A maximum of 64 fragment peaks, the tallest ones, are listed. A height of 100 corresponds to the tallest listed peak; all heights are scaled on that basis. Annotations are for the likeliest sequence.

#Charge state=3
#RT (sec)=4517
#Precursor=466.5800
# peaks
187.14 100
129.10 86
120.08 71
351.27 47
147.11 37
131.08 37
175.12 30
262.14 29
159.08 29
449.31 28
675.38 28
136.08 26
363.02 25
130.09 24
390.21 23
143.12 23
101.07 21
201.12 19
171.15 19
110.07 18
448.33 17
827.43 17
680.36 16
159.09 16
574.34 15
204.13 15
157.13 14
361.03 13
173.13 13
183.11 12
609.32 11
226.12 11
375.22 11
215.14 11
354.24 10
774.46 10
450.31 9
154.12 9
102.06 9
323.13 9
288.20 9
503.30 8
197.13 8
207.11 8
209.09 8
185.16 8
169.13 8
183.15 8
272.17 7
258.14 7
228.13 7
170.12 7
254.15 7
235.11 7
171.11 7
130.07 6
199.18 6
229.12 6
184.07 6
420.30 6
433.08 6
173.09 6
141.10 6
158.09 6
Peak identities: 147.11 y1, 262.14 y2, 375.22 y3, 609.32 y5, 680.36 y6, 827.43 y7, 129.10 y1-18, 130.09 y1-17, 185.16 a2, 120.08 F immonium
Best hit: VLN(+0.98)DKFASFIDK
Conf.: secure, 98%
Mods: deamidation on N3; Chemical formula: C65H100N14O20; Theoretical neutral mass: 1396.7238 Da; Cleavages seen: 6 of 11; Protein: Keratin, type II cytoskeletal 74 (KRT74, Q7RTS7); Position in protein: 146-157; Protein's organism: Homo sapiens; Measured neutral mass: 1396.718 Da; Stretches of unproven order: V1-K5, S8-F9

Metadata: The sample originates from Homo sapiens. Sample conditions: material: peripheral blood mononuclear cells; treatment: inflammatory stimulation plus dexamethasone; extract: nuclear proteins; method: Q Exactive LC-MS/MS. The enzyme used for digestion was trypsin. Spectra were acquired by HCD fragmentation.